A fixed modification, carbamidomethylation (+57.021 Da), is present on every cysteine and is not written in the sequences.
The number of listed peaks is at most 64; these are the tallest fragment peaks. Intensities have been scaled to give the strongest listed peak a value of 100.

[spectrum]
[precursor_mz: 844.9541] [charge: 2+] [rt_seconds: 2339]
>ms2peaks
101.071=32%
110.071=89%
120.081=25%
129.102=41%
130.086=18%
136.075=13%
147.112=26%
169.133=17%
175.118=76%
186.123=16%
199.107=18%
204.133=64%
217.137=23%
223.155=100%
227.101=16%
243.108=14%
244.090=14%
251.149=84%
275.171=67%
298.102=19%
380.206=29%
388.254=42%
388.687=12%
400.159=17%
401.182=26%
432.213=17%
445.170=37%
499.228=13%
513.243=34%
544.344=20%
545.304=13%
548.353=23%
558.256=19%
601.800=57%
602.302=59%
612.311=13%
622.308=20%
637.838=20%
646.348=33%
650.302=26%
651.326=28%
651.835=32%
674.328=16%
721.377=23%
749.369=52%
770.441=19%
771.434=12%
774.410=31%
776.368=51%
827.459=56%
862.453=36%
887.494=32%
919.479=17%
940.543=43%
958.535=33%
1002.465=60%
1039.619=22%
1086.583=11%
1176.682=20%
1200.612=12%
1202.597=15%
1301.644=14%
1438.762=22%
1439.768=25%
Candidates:
#1 HIFDHVIGPEGVLAGK 99%
Mods: none
Monoisotopic mass: 1687.9046 Da
Cleavages seen: 13 of 15
From protein: ATP-binding cassette sub-family C member 3 (ABCC3, O15438)
Protein positions: 788-803
Fragment annotation:
mz,ion
147.112,y1 +K
204.133,y2 +G
275.171,y3 +A
388.254,y4 +L
544.344,y6 +GV
770.441,y8 +PE
827.459,y9 +G
940.543,y10 +I
1039.619,y11 +V
646.348,y13^2 +DH
1438.762,y14 +F
251.149,b2 +HI
513.243,b4 +FD
650.302,b5 +H
749.369,b6 +V
862.453,b7 +I
919.479,b8 +G
1202.597,b11 +PEG
601.800,b11^2
129.102,y1-H2O
130.086,y1-NH3
186.123,y2-H2O
637.838,y13-NH3^2
380.206,b3-H2O
223.155,a2
622.308,a5
721.377,a6
199.107,internal PE-CO
227.101,internal PE
400.159,internal FDH
499.228,internal FDHV
110.071,imm. H
120.081,imm. F
602.302,b11^2 isotope
1439.768,y14 isotope

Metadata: Source organism: Homo sapiens. The sample: run type: fraction series; strain: HCCLM3; material: cells; health: hepatocellular carcinoma; method: Q Exactive, data-dependent LC-MS/MS. The peptide ions were fragmented by HCD.